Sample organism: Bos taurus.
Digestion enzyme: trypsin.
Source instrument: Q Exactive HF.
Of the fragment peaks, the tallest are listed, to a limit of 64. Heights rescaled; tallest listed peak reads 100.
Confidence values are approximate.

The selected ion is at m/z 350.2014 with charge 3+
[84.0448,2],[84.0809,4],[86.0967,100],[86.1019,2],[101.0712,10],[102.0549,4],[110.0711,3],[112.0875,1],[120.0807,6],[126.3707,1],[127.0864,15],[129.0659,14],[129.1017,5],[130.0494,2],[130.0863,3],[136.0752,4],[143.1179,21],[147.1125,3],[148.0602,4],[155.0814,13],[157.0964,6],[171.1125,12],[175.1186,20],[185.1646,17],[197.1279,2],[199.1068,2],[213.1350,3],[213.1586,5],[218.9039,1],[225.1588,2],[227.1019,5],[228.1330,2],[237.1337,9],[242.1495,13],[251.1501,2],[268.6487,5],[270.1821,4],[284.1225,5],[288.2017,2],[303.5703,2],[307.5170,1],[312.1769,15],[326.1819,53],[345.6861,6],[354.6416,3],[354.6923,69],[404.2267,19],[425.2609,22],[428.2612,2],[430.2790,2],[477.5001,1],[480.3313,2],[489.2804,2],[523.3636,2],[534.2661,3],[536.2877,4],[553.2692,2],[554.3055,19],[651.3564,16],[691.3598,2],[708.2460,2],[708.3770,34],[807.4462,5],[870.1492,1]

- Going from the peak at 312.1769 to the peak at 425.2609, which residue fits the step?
  Subtraction gives 113.0840, which matches the residue mass of leucine or isoleucine (L/I) (113.0841).

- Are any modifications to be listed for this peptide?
  No.

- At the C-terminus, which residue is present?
  That is arginine (R).

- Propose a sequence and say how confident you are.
  AGLVGPELHR, confident

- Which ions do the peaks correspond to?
  86.0967 imm(L/I) | 354.6923 y6++ | 326.1819 y5++ | 708.3770 y6+ | 425.2609 y3+ | 143.1179 GL-CO internal | 175.1186 y1+ | 404.2267 y7++ | 554.3055 y4+ | 185.1646 LV-CO internal | 651.3564 y5+ | 127.0864 GP-CO internal | 312.1769 y2+ | 129.0659 b2+ | 242.1495 b3+ | 155.0814 GP internal | 171.1125 GL internal | 101.0712 a2+ | 345.6861 y6-H2O++ | 157.0964 VG internal | 807.4462 y7+ | 284.1225 GPE internal | 129.1017 VG-CO internal | 227.1019 PE internal | 213.1586 LV internal | 268.6487 y4-H2O++ | 270.1821 GLV internal | 536.2877 y4-H2O+ | 102.0549 imm(E) | 110.0711 imm(H) | 213.1350 y3++ | 84.0448 imm(E-H2O) | 199.1068 PE-CO internal | 489.2804 y9++ | 251.1501 LH internal | 112.0875 imm(R-NH3) | 307.5170 y8+++